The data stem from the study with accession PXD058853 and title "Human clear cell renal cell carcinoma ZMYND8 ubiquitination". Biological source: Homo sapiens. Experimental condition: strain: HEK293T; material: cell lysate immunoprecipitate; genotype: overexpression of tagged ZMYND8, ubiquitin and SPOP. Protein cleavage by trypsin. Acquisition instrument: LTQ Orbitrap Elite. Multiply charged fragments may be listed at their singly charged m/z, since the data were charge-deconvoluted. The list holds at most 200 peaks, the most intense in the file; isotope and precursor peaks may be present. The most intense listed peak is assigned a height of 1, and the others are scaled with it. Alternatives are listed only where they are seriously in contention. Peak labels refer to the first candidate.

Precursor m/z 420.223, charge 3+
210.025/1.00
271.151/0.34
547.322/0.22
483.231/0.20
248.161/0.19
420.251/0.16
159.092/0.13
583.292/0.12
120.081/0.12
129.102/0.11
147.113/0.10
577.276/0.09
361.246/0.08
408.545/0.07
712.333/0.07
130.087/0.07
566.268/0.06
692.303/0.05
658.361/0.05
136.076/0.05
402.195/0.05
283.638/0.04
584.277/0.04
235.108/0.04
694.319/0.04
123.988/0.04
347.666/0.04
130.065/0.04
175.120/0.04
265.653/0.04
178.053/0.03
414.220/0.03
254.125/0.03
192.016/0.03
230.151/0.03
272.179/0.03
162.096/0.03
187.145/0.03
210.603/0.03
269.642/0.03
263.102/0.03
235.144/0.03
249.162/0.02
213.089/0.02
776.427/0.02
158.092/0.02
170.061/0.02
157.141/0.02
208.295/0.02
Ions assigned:
147.113: y1
248.161: y2
361.246: y3
547.322: y4
776.427: y6
271.151: b2
483.231: b4
584.277: b5
712.333: b6
129.102: y1-H2O
130.087: y1-NH3
230.151: y2-H2O
265.653: y4-NH3²⁺
658.361: y5-NH3
254.125: b2-NH3
566.268: b5-H2O
283.638: b5-H2O²⁺
694.319: b6-H2O
347.666: b6-H2O²⁺
414.220: parent-H2O³⁺
159.092: imm. W
249.162: y2+i
Best match: RNPDTQWITK
Confidence: very strong
Also possible: -
PTMs: none
Formula: C55H87N17O17
Calculated mass: 1257.6466 Da
Backbone bonds with an ion: 7 of 9
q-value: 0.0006
Protein match: Large ribosomal subunit protein eL15 (RPL15, P61313)
Residues: 144-153
Organism: Homo sapiens
Observed mass: 1257.647 Da
Residues the ladder does not order: R1-N2, P3-D4